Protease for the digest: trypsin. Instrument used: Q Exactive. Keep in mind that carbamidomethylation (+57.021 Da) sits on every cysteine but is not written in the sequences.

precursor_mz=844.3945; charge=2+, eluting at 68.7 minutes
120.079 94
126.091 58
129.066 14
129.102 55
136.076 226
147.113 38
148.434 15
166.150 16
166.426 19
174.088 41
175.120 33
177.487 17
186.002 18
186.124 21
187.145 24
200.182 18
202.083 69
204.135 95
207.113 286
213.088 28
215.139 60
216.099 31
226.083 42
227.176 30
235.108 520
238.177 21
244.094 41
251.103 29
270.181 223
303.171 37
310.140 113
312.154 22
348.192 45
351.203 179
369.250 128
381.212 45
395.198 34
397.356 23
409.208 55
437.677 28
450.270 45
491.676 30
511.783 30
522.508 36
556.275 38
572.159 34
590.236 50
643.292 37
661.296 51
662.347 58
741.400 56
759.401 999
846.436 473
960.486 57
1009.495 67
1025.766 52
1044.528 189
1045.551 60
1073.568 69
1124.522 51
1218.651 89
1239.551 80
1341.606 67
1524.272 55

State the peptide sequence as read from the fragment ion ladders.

Precursor (2+) at m/z 844.3945: neutral mass 1686.774 Da.

We read the y series from the C-terminus, starting from water plus a proton (19.018):
y1 147.113: +128.095 = K
y2 204.135: +57.022 = G
y3 351.203: +147.068 = F
y4 450.270: +99.067 = V
y6 662.347: +212.077 = possibly D + P (order not shown)
y7 759.401: +97.054 = P
y8 846.436: +87.035 = S
y9 1009.495: +163.059 = Y
y10 1124.522: +115.027 = D
y11 1239.551: +115.029 = D
Last y ion to MH+: 448.23 = an unassigned stretch

Starting from a proton (1.007), the b series reads from the N-terminus:
b2 235.108: +234.101 = possibly A + Y, or F + S, or H + P (order not shown)
b3 348.192: +113.084 = L/I

Between the cleavages of b 348.192 and y 1239.551, by the precursor mass: 101.05 = T

These singly charged ions give only part of the sequence: <234.101>LTDDYSP<212.077>VFGK. L is written for L/I.

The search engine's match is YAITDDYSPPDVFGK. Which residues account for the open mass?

The gap of 234.101 is YA, calculated 234.100.
The gap of 212.077 is PD, calculated 212.080.
Whole peptide: calculated 1686.778 Da, measured 1686.774.

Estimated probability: 99%
Fragment annotation: 120.08 imm(F); 129.10 y1-H2O; 136.08 imm(Y); 147.11 y1; 186.12 y2-H2O; 187.15 int(IT-CO); 204.14 y2; 207.11 a2; 213.09 int(PD); 215.14 int(IT); 235.11 b2; 251.10 int(YS); 310.14 int(PPD); 312.15 int(PDV); 348.19 b3; 351.20 y3; 409.21 int(PPDV); 450.27 y4; 556.28 int(PPDVF); 662.35 y6; 741.40 y7-H2O; 759.40 y7; 846.44 y8; 1009.50 y9; 1124.52 y10; 1239.55 y11